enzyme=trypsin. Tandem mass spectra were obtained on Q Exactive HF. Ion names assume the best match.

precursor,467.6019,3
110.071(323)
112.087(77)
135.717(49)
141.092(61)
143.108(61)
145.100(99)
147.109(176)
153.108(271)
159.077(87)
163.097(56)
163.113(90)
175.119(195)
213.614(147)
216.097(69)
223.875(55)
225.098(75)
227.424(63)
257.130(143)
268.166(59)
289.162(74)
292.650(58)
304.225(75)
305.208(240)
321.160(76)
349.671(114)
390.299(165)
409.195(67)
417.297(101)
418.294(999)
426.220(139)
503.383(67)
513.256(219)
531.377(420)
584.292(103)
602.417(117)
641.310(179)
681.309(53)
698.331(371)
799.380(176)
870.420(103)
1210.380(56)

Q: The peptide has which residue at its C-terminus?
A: R = arginine.

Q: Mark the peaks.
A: 175.119 -> y1 +R; 289.162 -> y2 +N; 426.220 -> y3 +H; 213.614 -> y3²⁺; 513.256 -> y4 +S; 257.130 -> y4²⁺; 584.292 -> y5 +A; 292.650 -> y5²⁺; 641.310 -> y6 +G; 321.160 -> y6²⁺; 698.331 -> y7 +G; 349.671 -> y7²⁺; 799.380 -> y8 +T; 870.420 -> y9 +A; 418.294 -> b1 +(itraq8)-I; 531.377 -> b2 +L; 602.417 -> b3 +A; 409.195 -> y3-NH3; 681.309 -> y7-NH3; 390.299 -> a1; 503.383 -> a2; 159.077 -> internal TG; 216.097 -> internal TGG; 225.098 -> internal SH; 110.071 -> Imm-H; 112.087 -> Imm-R-NH3

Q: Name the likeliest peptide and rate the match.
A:
  (itraq8)-ILATGGASHNR	confident

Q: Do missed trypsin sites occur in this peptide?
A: Zero missed sites.